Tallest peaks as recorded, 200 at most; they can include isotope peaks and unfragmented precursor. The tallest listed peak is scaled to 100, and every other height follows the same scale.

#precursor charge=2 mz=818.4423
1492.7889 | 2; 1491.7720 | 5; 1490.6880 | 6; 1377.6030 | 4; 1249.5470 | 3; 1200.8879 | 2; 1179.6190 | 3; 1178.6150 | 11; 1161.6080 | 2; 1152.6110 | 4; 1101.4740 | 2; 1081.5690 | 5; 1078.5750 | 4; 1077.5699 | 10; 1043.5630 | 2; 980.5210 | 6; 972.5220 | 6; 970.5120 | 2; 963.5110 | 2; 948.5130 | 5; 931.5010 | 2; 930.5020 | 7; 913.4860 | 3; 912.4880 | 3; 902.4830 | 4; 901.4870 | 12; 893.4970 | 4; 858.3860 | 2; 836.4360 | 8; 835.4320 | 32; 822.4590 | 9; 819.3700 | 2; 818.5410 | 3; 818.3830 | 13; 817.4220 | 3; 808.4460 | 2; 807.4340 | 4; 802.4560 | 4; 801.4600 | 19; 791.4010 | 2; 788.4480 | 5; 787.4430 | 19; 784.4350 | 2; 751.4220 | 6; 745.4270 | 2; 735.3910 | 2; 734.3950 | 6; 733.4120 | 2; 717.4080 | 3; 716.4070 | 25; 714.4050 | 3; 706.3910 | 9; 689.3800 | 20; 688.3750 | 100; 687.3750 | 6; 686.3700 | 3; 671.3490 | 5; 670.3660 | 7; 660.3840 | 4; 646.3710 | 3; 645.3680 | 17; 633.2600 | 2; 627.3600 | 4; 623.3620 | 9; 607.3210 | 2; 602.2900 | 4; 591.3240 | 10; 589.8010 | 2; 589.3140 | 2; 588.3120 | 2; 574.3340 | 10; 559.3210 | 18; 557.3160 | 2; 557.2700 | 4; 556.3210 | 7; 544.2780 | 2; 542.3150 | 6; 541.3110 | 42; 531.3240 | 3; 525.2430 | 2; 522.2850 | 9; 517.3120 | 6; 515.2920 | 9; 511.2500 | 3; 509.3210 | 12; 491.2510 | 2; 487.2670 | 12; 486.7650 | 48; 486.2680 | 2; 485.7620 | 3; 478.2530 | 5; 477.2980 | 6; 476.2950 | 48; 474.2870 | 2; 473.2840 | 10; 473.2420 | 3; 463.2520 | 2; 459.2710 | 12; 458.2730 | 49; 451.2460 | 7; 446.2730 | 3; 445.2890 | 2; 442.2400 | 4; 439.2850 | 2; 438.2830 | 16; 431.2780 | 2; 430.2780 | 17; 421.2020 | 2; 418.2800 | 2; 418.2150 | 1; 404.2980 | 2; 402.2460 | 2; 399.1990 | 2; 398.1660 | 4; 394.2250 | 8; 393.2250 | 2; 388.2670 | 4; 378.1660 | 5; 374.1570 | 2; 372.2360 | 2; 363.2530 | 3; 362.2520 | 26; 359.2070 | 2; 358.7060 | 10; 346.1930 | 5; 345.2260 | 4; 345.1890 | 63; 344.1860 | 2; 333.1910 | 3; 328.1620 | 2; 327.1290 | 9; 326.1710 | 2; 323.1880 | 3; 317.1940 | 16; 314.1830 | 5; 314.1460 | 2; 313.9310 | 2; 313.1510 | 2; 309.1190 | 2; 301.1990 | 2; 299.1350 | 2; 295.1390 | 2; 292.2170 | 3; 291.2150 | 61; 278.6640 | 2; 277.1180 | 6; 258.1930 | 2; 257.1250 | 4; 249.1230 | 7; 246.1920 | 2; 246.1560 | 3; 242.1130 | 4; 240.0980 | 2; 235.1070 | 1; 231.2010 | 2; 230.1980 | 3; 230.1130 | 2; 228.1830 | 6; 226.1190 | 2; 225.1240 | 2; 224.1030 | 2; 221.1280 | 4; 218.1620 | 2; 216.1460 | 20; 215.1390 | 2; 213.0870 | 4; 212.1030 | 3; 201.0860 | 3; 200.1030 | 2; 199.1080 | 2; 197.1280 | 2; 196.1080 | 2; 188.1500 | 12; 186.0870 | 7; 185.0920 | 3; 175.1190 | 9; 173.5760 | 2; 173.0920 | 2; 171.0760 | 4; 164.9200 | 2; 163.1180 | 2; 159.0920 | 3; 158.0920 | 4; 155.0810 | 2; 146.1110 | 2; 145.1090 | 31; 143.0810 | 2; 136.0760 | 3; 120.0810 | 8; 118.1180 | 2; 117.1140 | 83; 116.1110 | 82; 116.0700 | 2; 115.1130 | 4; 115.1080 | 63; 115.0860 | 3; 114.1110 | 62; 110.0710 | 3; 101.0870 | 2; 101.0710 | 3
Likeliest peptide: (+144.10)-AELTFELPDNAK(+144.10), 99%
Molecular formula: C68[13C]6H118N16[15N]2O23; Intensity explained: 64%; Bonds covered: 11 of 11; Source protein: Transmembrane emp24 domain-containing protein 3 (Tmed3, Q78IS1); Species: Mus musculus; Precursor neutral mass: 1634.870 Da; Cleavage: one end was not made by the enzyme; Residues whose order the peaks leave open: none
Matched peaks: y(1) = 291.2150; y(2) = 362.2520; y(3) = 476.2950; y(4) = 591.3240; y(5) = 688.3750; y(6) = 801.4600; y(7) = 930.5020; y(8) = 1077.5699; y(9) = 1178.6150; b(1) = 216.1460; b(2) = 345.1890; b(3) = 458.2730; b(4) = 559.3210; b(5) = 706.3910; b(6) = 835.4320; b(7) = 948.5130; y(2)-NH3 = 345.2260; y(5)-H2O = 670.3660; y(5)-NH3 = 671.3490; y(6)-NH3 = 784.4350; y(7)-H2O = 912.4880; b(4)-H2O = 541.3110; a(1) = 188.1500; a(2) = 317.1940; a(3) = 430.2780; a(4) = 531.3240; a(6) = 807.4340; NA-CO internal = 158.0920; PD-CO internal = 185.0920; NA internal = 186.0870; LT-H2O internal = 197.1280; PD internal = 213.0870; LT internal = 215.1390; TF-CO internal = 221.1280; TF internal = 249.1230; FE internal = 277.1180; LPD internal = 326.1710; PDN internal = 327.1290; TFE internal = 378.1660; PDNA internal = 398.1660; ELTF internal = 491.2510; F immonium = 120.0810; cleaved tag = 145.1090; reporter = 114.1110; reporter = 115.1080; reporter = 115.1130; reporter = 116.1110; reporter = 117.1140; reporter iso1 = 118.1180; cleaved tag iso1 = 146.1110; y(1) iso1 = 292.2170; b(2) iso1 = 346.1930; y(2) iso1 = 363.2530; a(3) iso1 = 431.2780; y(3) iso1 = 477.2980; b(4)-H2O iso1 = 542.3150; y(5) iso1 = 689.3800; y(6) iso1 = 802.4560; b(6) iso1 = 836.4360; y(7)-H2O iso1 = 913.4860; y(7) iso1 = 931.5010; y(8) iso1 = 1078.5750; y(9) iso1 = 1179.6190

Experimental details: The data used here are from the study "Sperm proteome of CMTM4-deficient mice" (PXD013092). Derived from Mus musculus. The proteins were cleaved with trypsin. MS instrument: Q Exactive.